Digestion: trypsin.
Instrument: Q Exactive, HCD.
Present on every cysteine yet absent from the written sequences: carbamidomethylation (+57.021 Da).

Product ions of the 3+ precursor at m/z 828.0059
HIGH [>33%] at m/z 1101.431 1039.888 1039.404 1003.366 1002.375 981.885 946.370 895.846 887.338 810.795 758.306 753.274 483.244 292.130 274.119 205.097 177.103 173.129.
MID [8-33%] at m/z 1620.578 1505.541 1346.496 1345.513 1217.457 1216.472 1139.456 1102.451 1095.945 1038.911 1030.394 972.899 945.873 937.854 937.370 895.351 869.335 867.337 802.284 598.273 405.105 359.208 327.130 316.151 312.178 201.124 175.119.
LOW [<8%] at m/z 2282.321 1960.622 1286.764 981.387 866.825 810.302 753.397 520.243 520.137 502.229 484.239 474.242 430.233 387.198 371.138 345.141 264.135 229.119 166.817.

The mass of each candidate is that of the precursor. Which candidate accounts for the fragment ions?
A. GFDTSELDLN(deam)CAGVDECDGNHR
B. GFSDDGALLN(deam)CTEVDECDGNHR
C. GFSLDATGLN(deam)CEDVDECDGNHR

Choose C, GFSLDATGLN(deam)CEDVDECDGNHR. Matched b and y fragment ions: 11 for A, 12 for B and 24 for C.

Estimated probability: 0.99
Ions assigned:
  175.119 y1
  312.178 y2
  483.244 y4
  598.273 y5
  758.306 y6
  887.338 y7
  1002.375 y8
  1101.431 y9
  1216.472 y10
  1345.513 y11
  1505.541 y12
  753.274 y12^2
  1620.578 y13
  810.795 y13^2
  867.337 y14^2
  895.846 y15^2
  946.370 y16^2
  981.885 y17^2
  1039.404 y18^2
  1095.945 y19^2
  1139.456 y20^2
  205.097 b2
  292.130 b3
  520.243 b5
  371.138 y6-17^2
  869.335 y7-18
  802.284 y13-17^2
  937.370 y16-18^2
  937.854 y16-17^2
  1030.394 y18-18^2
  274.119 b3-18
  387.198 b4-18
  502.229 b5-18
  177.103 a2
  264.135 a3
  173.129 internal SL-28
  201.124 internal SL
  229.119 internal LD
  316.151 internal SLD
  345.141 internal DATG
  520.137 internal N(deam)CED